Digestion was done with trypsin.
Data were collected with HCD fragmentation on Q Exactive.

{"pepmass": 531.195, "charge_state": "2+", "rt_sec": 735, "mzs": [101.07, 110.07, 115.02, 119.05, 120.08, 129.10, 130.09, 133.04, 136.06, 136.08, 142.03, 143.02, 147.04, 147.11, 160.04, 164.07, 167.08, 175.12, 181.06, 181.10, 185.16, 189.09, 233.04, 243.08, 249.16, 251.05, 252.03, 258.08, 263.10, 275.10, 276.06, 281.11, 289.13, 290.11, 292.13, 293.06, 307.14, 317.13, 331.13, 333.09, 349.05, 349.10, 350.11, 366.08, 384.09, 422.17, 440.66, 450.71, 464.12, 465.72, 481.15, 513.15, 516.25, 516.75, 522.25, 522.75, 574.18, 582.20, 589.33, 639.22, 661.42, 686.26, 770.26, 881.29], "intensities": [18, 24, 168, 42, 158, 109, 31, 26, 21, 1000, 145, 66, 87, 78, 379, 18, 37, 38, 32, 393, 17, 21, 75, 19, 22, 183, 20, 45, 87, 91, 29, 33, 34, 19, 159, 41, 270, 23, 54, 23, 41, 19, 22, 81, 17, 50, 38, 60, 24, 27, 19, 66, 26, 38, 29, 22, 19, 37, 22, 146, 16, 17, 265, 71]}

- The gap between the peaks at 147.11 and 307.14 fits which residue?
  The gap amounts to 160.03; the matching residue is cysteine (C) with carbamidomethylation at residue mass 160.03.

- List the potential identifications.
  1) YQMGC(cam)DC(cam)K (0.99)

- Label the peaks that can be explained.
  147.11 is y1, 307.14 is y2, 422.17 is y3, 582.20 is y4, 639.22 is y5, 770.26 is y6, 292.13 is b2, 129.10 is y1-H2O, 130.09 is y1-NH3, 289.13 is y2-H2O, 290.11 is y2-NH3, 881.29 is y7-NH3, 440.66 is y7-H2O^2, 275.10 is b2-NH3, 276.06 is internal C(cam)D, 317.13 is internal QMG, 333.09 is internal GC(cam)D, 349.10 is internal MGC(cam), 101.07 is Q immonium, 133.04 is C(cam) immonium, 136.08 is Y immonium

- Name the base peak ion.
  It is Y immonium at m/z 136.08: the immonium ion of tyrosine.

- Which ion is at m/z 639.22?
  mz=639.22; ion=y5; description=the last 5 residues (GCDCK), charge 1+

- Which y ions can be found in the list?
  y1, y2, y3, y4, y5 and y6.

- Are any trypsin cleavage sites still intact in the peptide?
  None.